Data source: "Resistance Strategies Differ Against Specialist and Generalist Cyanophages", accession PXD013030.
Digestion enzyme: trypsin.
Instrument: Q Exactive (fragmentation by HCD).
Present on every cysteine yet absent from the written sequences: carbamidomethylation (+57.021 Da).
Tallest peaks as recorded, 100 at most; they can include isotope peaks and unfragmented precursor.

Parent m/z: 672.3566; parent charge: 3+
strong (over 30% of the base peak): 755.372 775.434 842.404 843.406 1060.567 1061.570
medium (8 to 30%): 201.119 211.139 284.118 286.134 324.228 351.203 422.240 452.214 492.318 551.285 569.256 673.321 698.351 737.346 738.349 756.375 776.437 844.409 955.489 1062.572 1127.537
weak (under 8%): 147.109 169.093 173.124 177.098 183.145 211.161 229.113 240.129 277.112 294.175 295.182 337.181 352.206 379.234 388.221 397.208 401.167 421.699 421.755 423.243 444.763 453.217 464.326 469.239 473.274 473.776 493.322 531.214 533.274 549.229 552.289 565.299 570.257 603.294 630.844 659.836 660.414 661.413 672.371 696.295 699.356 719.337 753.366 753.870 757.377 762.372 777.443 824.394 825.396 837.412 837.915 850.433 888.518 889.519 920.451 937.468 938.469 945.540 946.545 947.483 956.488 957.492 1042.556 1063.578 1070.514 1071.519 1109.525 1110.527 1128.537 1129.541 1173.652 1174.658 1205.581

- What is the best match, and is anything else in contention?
  IPIPAPADLGDLSGFEAGFK 0.99

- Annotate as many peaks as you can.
  324.228,b3
351.203,y3
352.206,y3 iso1
379.234,int. PIPA
397.208,int. PADL
401.167,int. DLGD
422.240,y4
423.243,y4 iso1
452.214,int. PAPAD
453.217,int. PAPAD iso1
464.326,a5
469.239,y9-H2O++
492.318,b5
493.322,b5 iso1
533.274,y5-H2O
551.285,y5
552.289,y5 iso1
565.299,int. PAPADL
569.256,int. PADLGD
570.257,int. PADLGD iso1
660.414,b7
661.413,b7 iso1
698.351,y6
699.356,y6 iso1
753.366,y15-H2O++
753.870,y15-H2O++ iso1
755.372,y7
756.375,y7 iso1
757.377,y7 iso2
762.372,y15++
775.434,b8
776.437,b8 iso1
777.443,b8 iso2
824.394,y8-H2O
825.396,y8-H2O iso1
837.412,y17-H2O++
837.915,y17-H2O++ iso1
842.404,y8
843.406,y8 iso1
844.409,y8 iso2
888.518,b9
889.519,b9 iso1
945.540,b10
946.545,b10 iso1
955.489,y9
956.488,y9 iso1
957.492,y9 iso2
1042.556,b11-H2O
1060.567,b11
1061.570,b11 iso1
1062.572,b11 iso2
1063.578,b11 iso3
1070.514,y10
1071.519,y10 iso1
1109.525,y11-H2O
1110.527,y11-H2O iso1
1127.537,y11
1128.537,y11 iso1
1129.541,y11 iso2
1173.652,b12
1174.658,b12 iso1

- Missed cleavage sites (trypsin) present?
  There are none.